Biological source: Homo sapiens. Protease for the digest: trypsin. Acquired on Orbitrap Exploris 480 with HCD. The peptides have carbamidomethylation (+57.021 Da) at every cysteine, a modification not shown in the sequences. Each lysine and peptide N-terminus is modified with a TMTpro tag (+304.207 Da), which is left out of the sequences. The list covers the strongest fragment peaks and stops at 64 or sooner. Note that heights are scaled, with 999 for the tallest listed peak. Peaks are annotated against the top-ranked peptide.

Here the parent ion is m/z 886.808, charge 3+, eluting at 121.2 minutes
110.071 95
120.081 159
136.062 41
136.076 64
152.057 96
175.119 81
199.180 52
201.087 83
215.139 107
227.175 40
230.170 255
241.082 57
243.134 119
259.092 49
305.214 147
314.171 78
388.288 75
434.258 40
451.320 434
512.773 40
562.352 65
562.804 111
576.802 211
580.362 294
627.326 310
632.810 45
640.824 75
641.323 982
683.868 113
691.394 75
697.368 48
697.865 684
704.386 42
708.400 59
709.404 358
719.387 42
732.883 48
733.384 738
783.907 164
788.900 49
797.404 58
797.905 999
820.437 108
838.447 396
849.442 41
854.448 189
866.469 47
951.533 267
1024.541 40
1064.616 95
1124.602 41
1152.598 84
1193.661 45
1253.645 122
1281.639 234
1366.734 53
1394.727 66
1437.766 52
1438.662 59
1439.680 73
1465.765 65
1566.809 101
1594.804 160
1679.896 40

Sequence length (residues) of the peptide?
Number of residues: 17.

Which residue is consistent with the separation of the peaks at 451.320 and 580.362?
The residue mass of glutamate (E) is 129.043, which matches the gap of 129.042.

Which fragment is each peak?
m/z 451.320: y1 +K
m/z 580.362: y2 +E
m/z 709.404: y3 +E
m/z 838.447: y4 +E
m/z 951.533: y5 +L
m/z 1064.616: y6 +L
m/z 1193.661: y7 +E
m/z 866.469: b4
m/z 1024.541: b6 +TG
m/z 512.773: b6^2
m/z 1152.598: b7 +Q
m/z 576.802: b7^2
m/z 1281.639: b8 +E
m/z 641.323: b8^2
m/z 1394.727: b9 +L
m/z 697.865: b9^2
m/z 1465.765: b10 +A
m/z 733.384: b10^2
m/z 1594.804: b11 +E
m/z 797.905: b11^2
m/z 854.448: b12^2 +L
m/z 562.352: y2-H2O
m/z 691.394: y3-H2O
m/z 820.437: y4-H2O
m/z 849.442: b4-NH3
m/z 632.810: b8-NH3^2
m/z 788.900: b11-H2O^2
m/z 1124.602: a7
m/z 1253.645: a8
m/z 1366.734: a9
m/z 1437.766: a10
m/z 1566.809: a11
m/z 199.180: int LL-CO
m/z 201.087: int AE
m/z 215.139: int EL-CO
m/z 227.175: int LL
m/z 241.082: int EE-H2O
m/z 243.134: int EL
m/z 259.092: int EE
m/z 314.171: int ELA
m/z 120.081: Imm-F
m/z 305.214: whole tag

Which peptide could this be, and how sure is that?
RFEETGQELAELLEEEK
Match confidence: 99%

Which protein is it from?
ADP-ribosylation factor-like protein 3 (ARL3, P36405), residues 99 to 115.

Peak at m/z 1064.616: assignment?
m/z 1064.616 is due to y6, that is, the last 6 residues (LLEEEK), charge 1+.

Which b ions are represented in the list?
b4, b6, b7, b8, b9, b10, b11 and b12.

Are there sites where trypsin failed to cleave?
n = 1; after R1.